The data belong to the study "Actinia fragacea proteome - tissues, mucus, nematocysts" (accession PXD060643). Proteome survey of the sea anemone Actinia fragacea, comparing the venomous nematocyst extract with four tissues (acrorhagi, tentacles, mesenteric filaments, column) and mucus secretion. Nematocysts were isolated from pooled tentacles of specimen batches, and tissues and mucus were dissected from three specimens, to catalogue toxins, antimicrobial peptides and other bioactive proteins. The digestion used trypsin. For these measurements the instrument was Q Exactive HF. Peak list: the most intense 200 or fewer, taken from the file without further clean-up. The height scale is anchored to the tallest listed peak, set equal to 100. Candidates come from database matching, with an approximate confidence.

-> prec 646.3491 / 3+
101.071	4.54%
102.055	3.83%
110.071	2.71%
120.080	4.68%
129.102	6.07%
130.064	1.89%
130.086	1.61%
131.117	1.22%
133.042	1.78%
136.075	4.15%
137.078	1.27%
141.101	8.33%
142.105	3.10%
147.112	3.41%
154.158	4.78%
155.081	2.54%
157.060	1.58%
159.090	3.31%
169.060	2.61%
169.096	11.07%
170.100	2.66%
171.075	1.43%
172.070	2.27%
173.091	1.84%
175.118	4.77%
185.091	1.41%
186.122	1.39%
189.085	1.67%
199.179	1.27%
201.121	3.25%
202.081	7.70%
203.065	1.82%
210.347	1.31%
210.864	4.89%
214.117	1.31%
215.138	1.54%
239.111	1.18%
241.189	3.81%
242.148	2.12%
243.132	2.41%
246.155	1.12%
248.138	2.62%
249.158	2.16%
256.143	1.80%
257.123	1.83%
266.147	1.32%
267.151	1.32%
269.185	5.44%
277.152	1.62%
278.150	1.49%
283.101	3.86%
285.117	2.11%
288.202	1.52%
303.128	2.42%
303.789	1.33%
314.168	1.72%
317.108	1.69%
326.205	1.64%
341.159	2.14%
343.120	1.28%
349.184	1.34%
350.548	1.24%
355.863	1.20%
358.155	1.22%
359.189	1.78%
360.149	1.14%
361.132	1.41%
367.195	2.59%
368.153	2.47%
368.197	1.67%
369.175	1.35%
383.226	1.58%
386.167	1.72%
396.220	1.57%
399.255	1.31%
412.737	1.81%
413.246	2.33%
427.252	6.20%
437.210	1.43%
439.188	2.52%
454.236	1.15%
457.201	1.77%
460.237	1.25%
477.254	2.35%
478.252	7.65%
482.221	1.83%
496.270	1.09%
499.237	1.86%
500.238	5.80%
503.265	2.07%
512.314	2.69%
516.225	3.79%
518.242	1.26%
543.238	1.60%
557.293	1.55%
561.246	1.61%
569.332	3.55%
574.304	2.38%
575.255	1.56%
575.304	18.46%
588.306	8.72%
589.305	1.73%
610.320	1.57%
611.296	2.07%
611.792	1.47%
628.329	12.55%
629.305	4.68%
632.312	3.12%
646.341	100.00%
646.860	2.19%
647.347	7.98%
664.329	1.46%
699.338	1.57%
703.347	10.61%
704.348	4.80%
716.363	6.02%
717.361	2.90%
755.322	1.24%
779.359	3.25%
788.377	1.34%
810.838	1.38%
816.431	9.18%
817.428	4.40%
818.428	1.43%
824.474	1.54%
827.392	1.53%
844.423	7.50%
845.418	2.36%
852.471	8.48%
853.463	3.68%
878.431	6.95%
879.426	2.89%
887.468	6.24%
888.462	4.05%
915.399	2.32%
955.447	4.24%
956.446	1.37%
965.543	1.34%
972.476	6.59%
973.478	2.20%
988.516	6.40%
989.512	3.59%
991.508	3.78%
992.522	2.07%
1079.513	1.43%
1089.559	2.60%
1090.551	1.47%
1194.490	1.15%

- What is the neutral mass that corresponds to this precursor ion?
  That works out to 1936.025 Da: (m/z − 1.00728) × 3.

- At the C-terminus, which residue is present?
  Arginine (R)

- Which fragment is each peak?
  y1 (175.118), y2 (288.202), y4++ (266.147), y5 (588.306), y6 (716.363), y7 (844.423), y8 (972.476), b4 (413.246), b5 (512.314), b6 (569.332), b8 (852.471), b9 (965.543), y6-NH3 (699.338), y7-NH3 (827.392), y8-NH3 (955.447), b4-NH3 (396.220), a8 (824.474), prec+++ (646.341), int(GPW) (341.159), imm Q (101.071), imm E (102.055), imm W (159.090), y5 isotope (589.305), y6 isotope (717.361), y8-NH3 isotope (956.446), y8 isotope (973.478)

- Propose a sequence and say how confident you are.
  #1 KANVVGPWIQQQGENLR (0.99)

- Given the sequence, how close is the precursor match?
  With a calculated m/z of 646.3499, the error comes to -1.2 ppm.

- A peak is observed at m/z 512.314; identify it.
  m/z 512.314 = b5; the first 5 residues (KANVV), charge 1+.

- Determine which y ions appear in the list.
  y1, y2, y4, y5, y6, y7 and y8.